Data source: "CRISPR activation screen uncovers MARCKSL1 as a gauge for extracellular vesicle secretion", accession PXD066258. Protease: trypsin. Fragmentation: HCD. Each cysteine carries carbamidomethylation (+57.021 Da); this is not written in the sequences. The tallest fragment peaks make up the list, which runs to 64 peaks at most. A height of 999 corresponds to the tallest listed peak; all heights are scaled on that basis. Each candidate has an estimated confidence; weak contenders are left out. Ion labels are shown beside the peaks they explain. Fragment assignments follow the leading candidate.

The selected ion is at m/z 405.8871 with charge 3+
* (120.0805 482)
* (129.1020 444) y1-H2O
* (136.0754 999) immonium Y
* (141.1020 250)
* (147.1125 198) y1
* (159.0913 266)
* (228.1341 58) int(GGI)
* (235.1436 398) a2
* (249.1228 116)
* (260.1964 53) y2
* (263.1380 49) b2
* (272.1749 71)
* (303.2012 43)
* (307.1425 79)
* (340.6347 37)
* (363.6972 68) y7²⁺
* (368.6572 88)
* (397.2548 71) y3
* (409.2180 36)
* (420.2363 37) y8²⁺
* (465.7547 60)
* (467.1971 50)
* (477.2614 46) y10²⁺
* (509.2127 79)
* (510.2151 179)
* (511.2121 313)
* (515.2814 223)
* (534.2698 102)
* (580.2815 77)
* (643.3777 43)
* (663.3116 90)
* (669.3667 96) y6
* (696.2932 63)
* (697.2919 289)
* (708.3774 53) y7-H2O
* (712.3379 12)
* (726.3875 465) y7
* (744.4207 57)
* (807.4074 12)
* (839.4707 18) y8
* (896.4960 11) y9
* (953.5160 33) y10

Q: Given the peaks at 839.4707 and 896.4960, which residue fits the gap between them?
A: The difference is 57.0253, which corresponds to glycine (G), residue mass 57.0215.

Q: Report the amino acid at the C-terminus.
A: The residue is lysine (K).

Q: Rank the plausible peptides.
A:
  YVGGIGSGQHLK [99%]

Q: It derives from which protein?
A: HEAT repeat-containing protein 5B (HEATR5B, Q9P2D3), residues 922 to 933.